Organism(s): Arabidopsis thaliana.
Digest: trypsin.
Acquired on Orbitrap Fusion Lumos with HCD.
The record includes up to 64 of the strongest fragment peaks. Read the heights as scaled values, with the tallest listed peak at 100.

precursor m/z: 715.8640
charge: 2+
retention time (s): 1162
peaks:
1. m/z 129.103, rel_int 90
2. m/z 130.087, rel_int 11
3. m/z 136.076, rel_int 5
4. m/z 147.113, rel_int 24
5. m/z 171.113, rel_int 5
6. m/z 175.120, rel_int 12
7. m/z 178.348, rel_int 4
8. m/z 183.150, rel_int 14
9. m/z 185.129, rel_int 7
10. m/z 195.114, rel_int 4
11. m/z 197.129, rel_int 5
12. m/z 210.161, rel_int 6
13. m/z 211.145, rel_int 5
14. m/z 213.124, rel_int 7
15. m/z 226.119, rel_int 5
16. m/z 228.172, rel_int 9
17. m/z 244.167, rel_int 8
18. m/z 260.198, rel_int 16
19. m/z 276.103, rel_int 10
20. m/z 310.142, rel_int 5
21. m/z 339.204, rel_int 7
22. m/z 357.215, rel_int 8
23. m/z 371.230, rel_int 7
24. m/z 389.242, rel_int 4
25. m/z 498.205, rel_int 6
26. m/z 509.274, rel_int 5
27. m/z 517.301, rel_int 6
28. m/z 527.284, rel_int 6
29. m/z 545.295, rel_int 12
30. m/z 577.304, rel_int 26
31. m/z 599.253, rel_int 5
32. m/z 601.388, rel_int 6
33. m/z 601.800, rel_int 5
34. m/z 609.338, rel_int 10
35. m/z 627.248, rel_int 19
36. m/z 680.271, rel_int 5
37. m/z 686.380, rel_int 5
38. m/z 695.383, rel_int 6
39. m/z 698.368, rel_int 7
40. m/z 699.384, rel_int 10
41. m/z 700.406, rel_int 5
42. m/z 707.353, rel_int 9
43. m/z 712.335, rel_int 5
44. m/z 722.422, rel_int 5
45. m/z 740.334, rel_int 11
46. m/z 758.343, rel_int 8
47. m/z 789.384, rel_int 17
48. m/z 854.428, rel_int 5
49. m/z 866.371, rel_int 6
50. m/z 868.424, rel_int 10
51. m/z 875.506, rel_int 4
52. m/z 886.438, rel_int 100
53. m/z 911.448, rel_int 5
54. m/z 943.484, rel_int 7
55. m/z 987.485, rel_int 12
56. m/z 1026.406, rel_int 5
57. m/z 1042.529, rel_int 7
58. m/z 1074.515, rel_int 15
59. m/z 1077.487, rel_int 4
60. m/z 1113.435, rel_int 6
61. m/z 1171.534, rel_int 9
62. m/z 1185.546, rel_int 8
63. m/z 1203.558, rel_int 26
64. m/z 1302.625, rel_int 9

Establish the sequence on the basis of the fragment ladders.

The neutral mass of the precursor (m/z 715.8640, 2+) is 1429.713 Da.

y fragments, read from the C-terminus, starting with one water and one proton (19.018):
y1 147.113: +128.095 = K
y2 260.198: +113.085 = L/I
y3 389.242: +129.044 = E
y5 577.304: +188.062 = a gap, perhaps G + M, or S + T
y7 789.384: +212.080 = a gap, perhaps D + P
y8 886.438: +97.054 = P
y9 987.485: +101.047 = T
y10 1074.515: +87.030 = S
y11 1203.558: +129.043 = E
y12 1302.625: +99.067 = V
Remainder from the last y ion to MH+: 128.10 = K

The b-ion series, read from the N-terminus, with a start of 1.007 (one proton):
b2 228.172: +227.165 = a gap, perhaps K + V
b3 357.215: +129.043 = E
b5 545.295: +188.080 = a gap, perhaps G + M, or S + T
b? 854.428: +309.133 = an open gap
b? 911.448: +57.020 = G
b? 1171.534: +260.086 = a gap, perhaps E + M
Spacing between the final b ion and MH+ minus water: 241.18 = a gap, perhaps K + L/I

Joining the ladders at b 911.448 and y 389.242: 131.04 = M

Sequence with mass gaps: KVESTP[212.080 Da]GMELK. Any L could be I.

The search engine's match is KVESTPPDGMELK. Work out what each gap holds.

212.080 = PD (calculated 212.080)
Whole peptide: calculated 1429.712 Da, measured 1429.713.

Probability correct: 99%
Fragment assignments:
ion	m/z
y8	886.438
y1-H2O	129.103
y11	1203.558
y5	577.304
y1	147.113
int. PPDGME	627.248
y7	789.384
y2	260.198
y10	1074.515
b5	545.295
y9	987.485
y1-NH3	130.087
y8-H2O	868.424
b2	228.172
y12	1302.625
b11	1171.534
precursor-NH3++	707.353
b3	357.215
y11-H2O	1185.546
y3-H2O	371.230
b3-H2O	339.204
int. PPDGM	498.205
b5-H2O	527.284
b2-H2O	210.161
a5	517.301
b2-NH3	211.145
b8	854.428
b9	911.448
int. PPD	310.142
y3	389.242
int. PP	195.114